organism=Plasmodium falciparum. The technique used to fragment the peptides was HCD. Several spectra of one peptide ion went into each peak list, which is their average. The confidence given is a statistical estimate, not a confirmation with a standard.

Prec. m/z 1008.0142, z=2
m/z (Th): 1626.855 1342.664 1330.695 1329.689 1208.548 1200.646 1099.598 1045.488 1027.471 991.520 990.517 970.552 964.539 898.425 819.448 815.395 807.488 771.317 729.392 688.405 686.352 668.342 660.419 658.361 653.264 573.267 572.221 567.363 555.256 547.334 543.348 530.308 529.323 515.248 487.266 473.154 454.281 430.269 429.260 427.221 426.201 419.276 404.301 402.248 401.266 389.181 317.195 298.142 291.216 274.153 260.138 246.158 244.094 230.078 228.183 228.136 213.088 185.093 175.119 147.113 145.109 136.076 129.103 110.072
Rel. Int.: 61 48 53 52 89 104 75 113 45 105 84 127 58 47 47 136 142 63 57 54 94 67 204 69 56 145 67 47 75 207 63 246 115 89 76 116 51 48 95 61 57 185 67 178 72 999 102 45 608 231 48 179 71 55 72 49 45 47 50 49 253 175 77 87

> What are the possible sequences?
[+144.1021]-EDPSLETEYFIQQK[+144.1021], probability 0.99

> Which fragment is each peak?
389.181 is b2 | 291.216 is y1 | 145.109 is intact tag | 530.308 is y3-NH3 | 274.153 is b1 | 547.334 is y3 | 660.419 is y4 | 419.276 is y2 | 246.158 is a1 | 402.248 is y2-NH3 | 136.076 is immonium Y | 573.267 is b4 | 807.488 is y5 | 815.395 is b6 | 970.552 is y6 | 529.323 is y3-H2O | 1045.488 is b8 | 1200.646 is y8 | 686.352 is b5 | 1208.548 is b9 | 1099.598 is y7 | 555.256 is b4-H2O | 401.266 is y2-H2O | 658.361 is a5 | 668.342 is b5-H2O | 1626.855 is y12 | 427.221 is int. PSLE | 1330.695 is y9 iso1 | 1329.689 is y9 | 898.425 is b7-H2O | 185.093 is int. PS | 213.088 is int. DP | 1027.471 is b8-H2O